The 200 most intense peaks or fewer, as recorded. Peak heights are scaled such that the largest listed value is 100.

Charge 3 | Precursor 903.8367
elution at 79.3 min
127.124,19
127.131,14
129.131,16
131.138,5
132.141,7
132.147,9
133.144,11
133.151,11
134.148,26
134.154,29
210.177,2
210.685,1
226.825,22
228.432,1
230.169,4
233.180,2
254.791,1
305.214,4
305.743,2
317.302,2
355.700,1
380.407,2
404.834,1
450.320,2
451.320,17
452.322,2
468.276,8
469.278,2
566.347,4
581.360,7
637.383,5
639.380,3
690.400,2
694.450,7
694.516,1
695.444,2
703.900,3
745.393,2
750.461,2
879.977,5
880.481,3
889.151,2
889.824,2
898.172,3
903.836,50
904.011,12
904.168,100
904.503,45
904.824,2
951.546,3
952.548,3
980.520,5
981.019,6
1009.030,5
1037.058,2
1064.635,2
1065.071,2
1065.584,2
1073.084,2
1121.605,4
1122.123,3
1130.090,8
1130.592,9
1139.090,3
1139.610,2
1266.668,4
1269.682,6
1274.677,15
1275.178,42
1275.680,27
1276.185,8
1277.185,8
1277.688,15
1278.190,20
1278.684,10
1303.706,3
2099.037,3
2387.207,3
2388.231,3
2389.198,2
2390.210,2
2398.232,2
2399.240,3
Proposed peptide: (+304.21)-YLIQELGREPTPEEIADK(+304.21) - 99%
Calculated mass: 2708.4882 Da
Precursor error: +0.0 ppm
Matched intensity: 64%
Cleavages seen: 11 of 17
Assignments:
- 451.32: y1
- 566.35: y2
- 637.38: y3
- 750.46: y4
- 1303.71: y9
- 879.98: y13++
- 1065.07: y16++
- 1121.61: y17++
- 468.28: b1
- 581.36: b2
- 694.45: b3
- 951.55: b5
- 1064.64: b6
- 639.38: b8++
- 703.90: b9++
- 980.52: b14++
- 1037.06: b15++
- 1130.09: b17++
- 903.84: parent+++
- 305.21: whole tag
- 127.12: tag reporter
- 127.13: tag reporter
- 129.13: tag reporter
- 131.14: tag reporter
- 132.14: tag reporter
- 132.15: tag reporter
- 133.14: tag reporter
- 133.15: tag reporter
- 134.15: tag reporter
- 134.15: tag reporter
- 452.32: y1 iso1
- 469.28: b1 iso1
- 880.48: y13++ iso1
- 904.17: parent+++ iso1
- 904.50: parent+++ iso2
- 952.55: b5 iso1
- 981.02: b14++ iso1
- 1130.59: b17++ iso1

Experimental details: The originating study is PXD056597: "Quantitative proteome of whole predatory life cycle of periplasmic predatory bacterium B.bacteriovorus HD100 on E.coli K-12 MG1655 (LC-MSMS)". In terms of species, the sample is from Bdellovibrio bacteriovorus HD100. Sample conditions: strain: HD100 and K-12 MG1655; material: cell pellet; genotype: wild type; medium: Ca/HEPES buffer. The proteins underwent trypsin digestion. Instrument: Orbitrap Fusion Lumos.